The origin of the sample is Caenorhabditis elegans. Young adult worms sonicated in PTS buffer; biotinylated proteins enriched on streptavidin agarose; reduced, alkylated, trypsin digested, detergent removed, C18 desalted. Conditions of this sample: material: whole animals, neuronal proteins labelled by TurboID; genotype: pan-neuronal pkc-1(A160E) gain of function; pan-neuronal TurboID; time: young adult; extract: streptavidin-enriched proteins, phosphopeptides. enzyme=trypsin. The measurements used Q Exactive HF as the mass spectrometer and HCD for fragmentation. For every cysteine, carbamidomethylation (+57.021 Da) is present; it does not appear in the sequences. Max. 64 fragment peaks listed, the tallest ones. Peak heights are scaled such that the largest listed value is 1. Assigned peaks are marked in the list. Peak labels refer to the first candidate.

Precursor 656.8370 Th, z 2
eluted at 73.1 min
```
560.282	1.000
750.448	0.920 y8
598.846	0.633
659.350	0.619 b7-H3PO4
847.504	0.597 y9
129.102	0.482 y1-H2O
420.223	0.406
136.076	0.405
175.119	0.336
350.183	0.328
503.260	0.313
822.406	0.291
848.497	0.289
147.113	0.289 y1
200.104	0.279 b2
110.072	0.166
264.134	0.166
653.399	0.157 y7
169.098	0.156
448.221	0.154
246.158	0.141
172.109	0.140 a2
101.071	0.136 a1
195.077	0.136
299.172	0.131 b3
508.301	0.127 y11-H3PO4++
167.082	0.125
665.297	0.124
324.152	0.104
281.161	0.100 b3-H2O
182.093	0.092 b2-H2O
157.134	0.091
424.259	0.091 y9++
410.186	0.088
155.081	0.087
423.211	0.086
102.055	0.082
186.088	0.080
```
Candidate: QAVS[Phospho]PPPAAGPIK (0.99)
PTMs: phosphorylation on S4 | Elemental formula: C56H94N15O19P | Mass error: +0.5 ppm | Share of listed intensity explained: 42% | Backbone bonds with an ion: 6 of 12 | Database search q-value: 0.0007 | From protein: CUE domain-containing protein (CELE_Y71F9AL.9, Q9N4I3) | Protein's organism: Caenorhabditis elegans | Neutral mass: 1311.659 Da | Order taken from the database: Q1-A2, P7-I12